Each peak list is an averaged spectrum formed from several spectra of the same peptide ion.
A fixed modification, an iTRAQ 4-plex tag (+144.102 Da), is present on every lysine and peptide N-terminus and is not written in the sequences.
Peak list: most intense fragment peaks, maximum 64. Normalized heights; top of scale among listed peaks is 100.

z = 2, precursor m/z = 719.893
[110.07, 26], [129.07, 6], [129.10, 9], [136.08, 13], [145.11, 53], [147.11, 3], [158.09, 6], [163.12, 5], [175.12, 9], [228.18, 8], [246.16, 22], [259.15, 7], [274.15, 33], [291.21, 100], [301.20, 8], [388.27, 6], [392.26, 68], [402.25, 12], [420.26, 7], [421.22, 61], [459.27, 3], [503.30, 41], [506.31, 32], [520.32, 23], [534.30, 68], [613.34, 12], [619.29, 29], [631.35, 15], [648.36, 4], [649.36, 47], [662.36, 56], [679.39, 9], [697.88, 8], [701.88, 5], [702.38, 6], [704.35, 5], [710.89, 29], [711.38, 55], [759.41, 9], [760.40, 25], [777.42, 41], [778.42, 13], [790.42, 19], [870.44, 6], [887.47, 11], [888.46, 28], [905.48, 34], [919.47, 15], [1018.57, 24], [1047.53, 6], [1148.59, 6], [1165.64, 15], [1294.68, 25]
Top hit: EFLQQEQTK 99%
Modifications: only the fixed ones; Elemental formula: C58[13C]6H103N15[15N]2O20; Intensity explained: 80%; Backbone bonds with an ion: 8 of 8; Stretches of unproven order: none
Ion assignments:
145.11: whole tag
246.16: a1
274.15: b1
291.21: y1
392.26: y2
421.22: b2
503.30: y3-NH3
506.31: a3
520.32: y3
534.30: b3
631.35: y4-H2O
649.36: y4
662.36: b4
710.89: prec-H2O++
711.38: prec-NH3++
759.41: y5-H2O
760.40: y5-NH3
777.42: y5
778.42: y5 13C
790.42: b5
887.47: y6-H2O
888.46: y6-NH3
905.48: y6
919.47: b6
1018.57: y7
1047.53: b7
1165.64: y8

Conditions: The material is from Plasmodium falciparum. The peptide ions were fragmented by HCD.